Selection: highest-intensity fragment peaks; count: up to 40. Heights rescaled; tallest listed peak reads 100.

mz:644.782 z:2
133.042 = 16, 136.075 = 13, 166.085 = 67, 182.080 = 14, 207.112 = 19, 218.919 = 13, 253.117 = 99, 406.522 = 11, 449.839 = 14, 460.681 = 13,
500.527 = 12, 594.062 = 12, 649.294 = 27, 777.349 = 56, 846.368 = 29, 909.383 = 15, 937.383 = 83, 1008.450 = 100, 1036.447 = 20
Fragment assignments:
m/z 166.085: y1 +F
m/z 253.117: y2 +S
m/z 649.294: b5
m/z 777.349: b6 +Q
m/z 937.383: b7 +C(cam)
m/z 1036.447: b8 +V
m/z 460.681: b7-NH3++
m/z 207.112: a2
m/z 909.383: a7
m/z 1008.450: a8
m/z 133.042: imm C(cam)
Possible peptides:
- SFREEQC(cam)VSF - 0.99
Mods: carbamidomethylation on C7
Molecular formula: C55H81N15O19S
Calculated monoisotopic mass: 1287.5554 Da
Matched intensity: 81%
Bonds covered: 5 of 9
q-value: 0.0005
From protein: ADAMTS-like protein 2 (Adamtsl2, Q7TSK7)
Position in protein: 111-120

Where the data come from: The sample comes from Mus musculus. Sample details: strain: HEK293T (expression host); material: purified recombinant ADAMTSL2-Myc-6xHis protein. Proteolysis was carried out with chymotrypsin. Instrument = Q Exactive; fragmentation = HCD.